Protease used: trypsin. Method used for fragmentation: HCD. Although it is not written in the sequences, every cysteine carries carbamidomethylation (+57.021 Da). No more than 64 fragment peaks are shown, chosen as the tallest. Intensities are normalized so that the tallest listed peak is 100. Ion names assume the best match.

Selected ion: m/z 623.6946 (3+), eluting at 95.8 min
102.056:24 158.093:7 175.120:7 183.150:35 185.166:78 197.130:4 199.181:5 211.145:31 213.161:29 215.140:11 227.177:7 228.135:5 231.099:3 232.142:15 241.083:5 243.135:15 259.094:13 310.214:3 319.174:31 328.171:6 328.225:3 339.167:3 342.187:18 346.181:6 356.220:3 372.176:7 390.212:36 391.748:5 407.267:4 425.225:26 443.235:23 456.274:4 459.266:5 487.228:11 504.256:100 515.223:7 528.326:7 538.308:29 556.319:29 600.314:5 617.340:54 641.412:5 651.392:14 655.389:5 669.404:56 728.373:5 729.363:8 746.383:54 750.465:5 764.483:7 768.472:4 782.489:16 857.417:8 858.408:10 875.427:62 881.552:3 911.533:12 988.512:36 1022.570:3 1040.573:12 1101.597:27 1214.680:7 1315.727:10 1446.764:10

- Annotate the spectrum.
  175.12 y(1) +R, 232.14 y(2) +G, 319.17 y(3) +S, 390.21 y(4) +A, 504.26 y(5) +N, 617.34 y(6) +L, 746.38 y(7) +E, 875.43 y(8) +E, 988.51 y(9) +L, 1101.60 y(10) +L, 1214.68 y(11) +I, 1315.73 y(12) +T, 1446.76 y(13) +M, 213.16 b(2) +LV, 310.21 b(3) +P, 655.39 b(6) +IMT, 768.47 b(7) +I, 881.55 b(8) +L, 158.09 y(1)-NH3, 487.23 y(5)-NH3, 600.31 y(6)-NH3, 728.37 y(7)-H2O, 729.36 y(7)-NH3, 857.42 y(8)-H2O, 858.41 y(8)-NH3, 750.47 b(7)-H2O, 185.17 a(2), 183.15 PI-CO internal, 197.13 VP internal, 199.18 IL-CO internal, 211.15 PI internal, 215.14 TI internal, 227.18 IL internal, 228.14 LN internal, 231.10 EE-CO internal, 241.08 EE-H2O internal, 243.14 LE internal, 259.09 EE internal, 328.17 IMT-H2O internal, 328.23 TIL internal, 342.19 PIM internal, 346.18 IMT internal, 356.22 LLE internal, 372.18 LEE internal, 443.24 PIMT internal, 459.27 IMTI internal, 556.32 PIMTI internal, 669.40 PIMTIL internal, 102.06 imm E

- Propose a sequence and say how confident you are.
  LVPIMTILLEELNASGR (firm, 99%)

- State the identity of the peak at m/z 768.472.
  m/z 768.472 corresponds to b(7), i.e. the first 7 residues (LVPIMTI), charge 1+.